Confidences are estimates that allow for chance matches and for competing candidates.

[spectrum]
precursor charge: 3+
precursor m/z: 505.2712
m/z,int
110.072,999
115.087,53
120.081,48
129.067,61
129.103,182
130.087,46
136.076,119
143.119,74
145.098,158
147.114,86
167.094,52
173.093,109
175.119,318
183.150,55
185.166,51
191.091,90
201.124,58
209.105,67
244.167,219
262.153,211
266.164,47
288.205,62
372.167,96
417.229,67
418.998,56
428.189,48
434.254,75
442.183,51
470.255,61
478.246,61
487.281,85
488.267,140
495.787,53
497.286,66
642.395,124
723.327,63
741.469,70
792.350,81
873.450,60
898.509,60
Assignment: TAEQGGGTAVLERPK - high, 90%
Chemical formula: C63H108N20O23; Precursor error: +1.4 ppm; Matched intensity: 22%; Bonds covered: 5 of 14; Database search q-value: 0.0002; Source protein: Cytochrome c biogenesis protein CcsA (ccsA, A0ABY3Z471); Position in protein: 68-82; Observed mass: 1512.792 Da
Marked peaks:
y1 +K 147.114
y2 +P 244.167
y5 +LER 642.395
y6 +V 741.469
b2 +TA 173.093
y1-H2O 129.103
y1-NH3 130.087
a2 145.098

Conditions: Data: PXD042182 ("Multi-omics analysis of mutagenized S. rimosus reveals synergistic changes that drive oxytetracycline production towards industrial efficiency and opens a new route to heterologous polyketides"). The sample under study is from Streptomyces rimosus subsp. rimosus. Experimental condition: material: cells. Protease: trypsin. The instrument was Q Exactive HF. Multiply charged fragments may be listed at their singly charged m/z, since the data were charge-deconvoluted.